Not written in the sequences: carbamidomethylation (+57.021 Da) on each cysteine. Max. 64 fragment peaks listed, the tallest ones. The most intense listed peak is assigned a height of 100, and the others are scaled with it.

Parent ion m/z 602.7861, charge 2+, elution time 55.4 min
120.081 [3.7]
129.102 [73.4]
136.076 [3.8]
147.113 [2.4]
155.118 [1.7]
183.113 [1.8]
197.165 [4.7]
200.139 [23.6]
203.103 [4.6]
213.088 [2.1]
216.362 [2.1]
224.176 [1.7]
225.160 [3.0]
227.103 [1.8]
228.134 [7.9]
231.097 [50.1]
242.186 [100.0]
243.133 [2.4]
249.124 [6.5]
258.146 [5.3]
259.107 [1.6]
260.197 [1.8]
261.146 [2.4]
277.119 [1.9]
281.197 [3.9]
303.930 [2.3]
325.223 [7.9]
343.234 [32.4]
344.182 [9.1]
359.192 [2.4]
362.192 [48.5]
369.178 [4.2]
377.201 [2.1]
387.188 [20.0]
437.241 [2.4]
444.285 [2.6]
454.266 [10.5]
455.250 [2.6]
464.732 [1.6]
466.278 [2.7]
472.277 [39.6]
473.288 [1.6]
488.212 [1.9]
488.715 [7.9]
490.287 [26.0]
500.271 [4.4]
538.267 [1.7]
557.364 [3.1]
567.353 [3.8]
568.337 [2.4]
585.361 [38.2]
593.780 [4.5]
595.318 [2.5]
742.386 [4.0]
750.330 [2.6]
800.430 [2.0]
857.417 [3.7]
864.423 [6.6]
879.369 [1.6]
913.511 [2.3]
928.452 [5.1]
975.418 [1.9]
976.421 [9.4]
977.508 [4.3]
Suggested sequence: EFADFEYRK (prob. 0.90)
Modifications: none | Elemental formula: C56H77N13O17 | Calculated monoisotopic mass: 1203.5560 Da | Backbone bonds with an ion: 7 of 8 | Taxon: Mus musculus
Interpreted peaks: Imm-F at 120.081, y1-H2O at 129.102, Imm-Y at 136.076, y1 at 147.113, a2 at 249.124, b2-H2O at 259.107, b2 at 277.119, y7²⁺ at 464.732, y3 at 466.278, y8²⁺ at 538.267, precursor-H2O²⁺ at 593.780, y4 at 595.318, y5 at 742.386, y6 at 857.417, y7 at 928.452

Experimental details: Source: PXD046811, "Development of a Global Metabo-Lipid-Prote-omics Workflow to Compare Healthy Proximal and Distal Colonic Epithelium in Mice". Sample origin: Mus musculus. Conditions of this sample: genotype: wild type; health: healthy. Digestion: trypsin. Recorded with HCD fragmentation (instrument: Q Exactive HF-X).